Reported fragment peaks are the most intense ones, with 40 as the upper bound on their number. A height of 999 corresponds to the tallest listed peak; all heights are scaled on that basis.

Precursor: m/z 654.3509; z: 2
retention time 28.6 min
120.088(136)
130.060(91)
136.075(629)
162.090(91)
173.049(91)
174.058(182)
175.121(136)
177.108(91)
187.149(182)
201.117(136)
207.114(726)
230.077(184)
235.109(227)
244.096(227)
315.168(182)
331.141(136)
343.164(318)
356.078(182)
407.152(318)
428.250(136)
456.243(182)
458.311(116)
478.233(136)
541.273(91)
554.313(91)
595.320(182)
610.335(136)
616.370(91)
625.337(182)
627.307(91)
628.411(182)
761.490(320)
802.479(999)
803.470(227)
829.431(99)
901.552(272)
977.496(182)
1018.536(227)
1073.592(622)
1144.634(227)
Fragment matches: 802.479 (y8) | 207.114 (a2) | 136.075 (imm(Y)) | 1073.592 (y11) | 343.164 (internal-AGDV) | 407.152 (b4) | 901.552 (y9) | 235.109 (b2) | 1144.634 (y12) | 628.411 (y6) | 175.121 (y1) | 458.311 (y4)
Best candidate: YAGDVSSGILLGR
Probability: 99%
Intensity explained: 53%
Bond coverage: 7 of 12
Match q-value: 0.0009
Order not shown by the fragments: G3-D4, G8-I9, L10-G12

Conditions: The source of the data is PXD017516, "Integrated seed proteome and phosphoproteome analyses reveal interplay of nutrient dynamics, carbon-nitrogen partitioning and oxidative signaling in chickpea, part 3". The sample was taken from Cicer arietinum. The digesting enzyme was trypsin. For these measurements the instrument was TripleTOF 6600.